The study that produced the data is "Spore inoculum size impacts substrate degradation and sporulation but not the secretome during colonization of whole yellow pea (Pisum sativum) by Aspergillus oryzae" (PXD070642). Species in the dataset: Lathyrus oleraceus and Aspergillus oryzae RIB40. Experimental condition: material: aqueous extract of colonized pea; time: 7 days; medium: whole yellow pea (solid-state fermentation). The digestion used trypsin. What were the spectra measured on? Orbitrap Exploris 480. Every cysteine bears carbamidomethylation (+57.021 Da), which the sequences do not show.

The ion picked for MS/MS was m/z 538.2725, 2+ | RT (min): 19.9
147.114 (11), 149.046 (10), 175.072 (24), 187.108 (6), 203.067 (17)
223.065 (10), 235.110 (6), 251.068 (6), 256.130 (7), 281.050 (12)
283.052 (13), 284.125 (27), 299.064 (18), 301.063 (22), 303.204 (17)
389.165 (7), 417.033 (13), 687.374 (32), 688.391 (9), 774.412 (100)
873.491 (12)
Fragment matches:
147.114,y1+
175.072,a2+
187.108,internal SV
203.067,b2+
284.125,b3-H2O+
303.204,y3+
389.165,b4+
687.374,y7+
774.412,y8+
873.491,y9+
Putative peptide: DSVSGNNVGVK
Match probability: 99%
Other possibilities: none
Modified residues: none
Elemental formula: C43H74N14O18
Calculated monoisotopic mass: 1074.5306 Da
Matched intensity: 67%
Bond coverage: 5 of 10
Protein match: Acid phosphatase (AO090011000300, Q2U0U6)
Residues: 392-402
Termini: one end was not made by the enzyme
Residues whose order the peaks leave open: D1-S2, G5-V8, G9-V10